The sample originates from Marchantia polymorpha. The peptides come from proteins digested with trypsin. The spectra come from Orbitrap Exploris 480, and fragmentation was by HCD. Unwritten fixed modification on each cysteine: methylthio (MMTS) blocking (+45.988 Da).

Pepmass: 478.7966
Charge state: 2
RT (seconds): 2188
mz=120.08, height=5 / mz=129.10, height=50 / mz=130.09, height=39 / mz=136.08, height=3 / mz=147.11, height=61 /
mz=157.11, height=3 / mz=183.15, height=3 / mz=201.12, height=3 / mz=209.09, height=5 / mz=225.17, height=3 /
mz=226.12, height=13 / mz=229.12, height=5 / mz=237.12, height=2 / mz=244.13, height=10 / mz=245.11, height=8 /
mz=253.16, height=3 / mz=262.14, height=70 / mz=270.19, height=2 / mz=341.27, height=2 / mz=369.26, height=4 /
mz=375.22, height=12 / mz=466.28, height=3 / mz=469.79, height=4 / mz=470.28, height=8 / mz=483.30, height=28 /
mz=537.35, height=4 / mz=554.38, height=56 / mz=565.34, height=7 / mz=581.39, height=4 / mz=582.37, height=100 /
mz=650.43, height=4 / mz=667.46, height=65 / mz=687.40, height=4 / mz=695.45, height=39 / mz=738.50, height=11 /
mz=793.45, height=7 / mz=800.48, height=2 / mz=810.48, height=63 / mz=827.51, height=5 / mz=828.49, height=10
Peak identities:
147.11 → y1
262.14 → y2
375.22 → y3
687.40 → y7
800.48 → y8
270.19 → b2
369.26 → b3
483.30 → b5
582.37 → b6
695.45 → b7
810.48 → b8
129.10 → y1-H2O
130.09 → y1-NH3
244.13 → y2-H2O
245.11 → y2-NH3
253.16 → b2-NH3
466.28 → b5-NH3
565.34 → b6-NH3
793.45 → b8-NH3
341.27 → a3
554.38 → a6
667.46 → a7
469.79 → parent-H2O++
470.28 → parent-NH3++
201.12 → internal-ID-CO
229.12 → internal-ID
Rank 1: RLVGGVIDK
Posterior probability: 99%
Competing matches: none
Chemical formula: C42H77N13O12
Theoretical neutral mass: 955.5815 Da
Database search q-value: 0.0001
Neutral mass: 955.579 Da